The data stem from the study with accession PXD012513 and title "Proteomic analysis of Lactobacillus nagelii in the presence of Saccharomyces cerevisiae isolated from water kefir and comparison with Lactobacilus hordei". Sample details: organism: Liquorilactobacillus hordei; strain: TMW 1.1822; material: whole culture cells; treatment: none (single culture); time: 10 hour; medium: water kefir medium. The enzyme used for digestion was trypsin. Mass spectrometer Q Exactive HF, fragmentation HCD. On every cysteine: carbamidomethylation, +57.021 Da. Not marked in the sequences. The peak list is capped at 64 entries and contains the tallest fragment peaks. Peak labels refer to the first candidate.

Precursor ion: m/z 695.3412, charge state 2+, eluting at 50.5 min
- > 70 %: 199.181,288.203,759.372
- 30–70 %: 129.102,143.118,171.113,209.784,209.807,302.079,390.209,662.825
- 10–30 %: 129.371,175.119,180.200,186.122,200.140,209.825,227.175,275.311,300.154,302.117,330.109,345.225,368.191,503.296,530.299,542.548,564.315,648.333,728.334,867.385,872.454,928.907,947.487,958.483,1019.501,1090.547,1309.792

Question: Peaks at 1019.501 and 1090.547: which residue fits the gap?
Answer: Delta = 71.046; match: alanine (A) (residue mass 71.037).

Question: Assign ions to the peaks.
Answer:
143.118: a2
171.113: b2
175.119: y1
288.203: y2
300.154: b3
345.225: y3
759.372: y7
872.454: y8
1019.501: y9
1090.547: y10

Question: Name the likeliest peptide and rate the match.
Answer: AVEAM(ox)LGNQDGLR (0.99)

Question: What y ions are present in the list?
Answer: y1, y2, y3, y7, y8, y9 and y10.